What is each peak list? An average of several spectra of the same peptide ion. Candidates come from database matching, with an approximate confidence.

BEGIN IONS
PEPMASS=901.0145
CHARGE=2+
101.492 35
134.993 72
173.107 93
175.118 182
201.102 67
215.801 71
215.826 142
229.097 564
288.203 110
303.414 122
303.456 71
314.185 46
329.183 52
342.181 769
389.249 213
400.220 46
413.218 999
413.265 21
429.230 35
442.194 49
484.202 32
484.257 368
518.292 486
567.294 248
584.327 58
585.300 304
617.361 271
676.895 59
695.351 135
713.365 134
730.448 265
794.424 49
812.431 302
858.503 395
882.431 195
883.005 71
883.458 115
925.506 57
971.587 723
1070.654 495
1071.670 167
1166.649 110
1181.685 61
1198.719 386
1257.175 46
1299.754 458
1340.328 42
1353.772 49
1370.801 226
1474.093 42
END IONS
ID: (ac)-FGLAATQVLQLVETLR - high
Mods: acetylation on the N-terminus | Backbone bonds with an ion: 12 of 15 | Protein: Biosynthetic arginine decarboxylase (speA, P21170) | Location: 243-258 | Species: Escherichia coli
Marked peaks:
175.12 y(1)
288.20 y(2)
389.25 y(3)
518.29 y(4)
617.36 y(5)
730.45 y(6)
858.50 y(7)
971.59 y(8)
1070.65 y(9)
1198.72 y(10)
1299.75 y(11)
1370.80 y(12)
1181.69 y(10)-NH3
1353.77 y(12)-NH3
676.90 y(12)-H2O++
229.10 b(2)-H2O
342.18 b(3)-H2O
413.22 b(4)-H2O
484.26 b(5)-H2O
585.30 b(6)-H2O
713.37 b(7)-H2O
812.43 b(8)-H2O
925.51 b(9)-H2O
1166.65 b(11)-H2O
329.18 internal-TQV
400.22 internal-ATQV
1071.67 y(9) M+1

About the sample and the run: The material is from Escherichia coli. For these spectra the fragmentation method was HCD.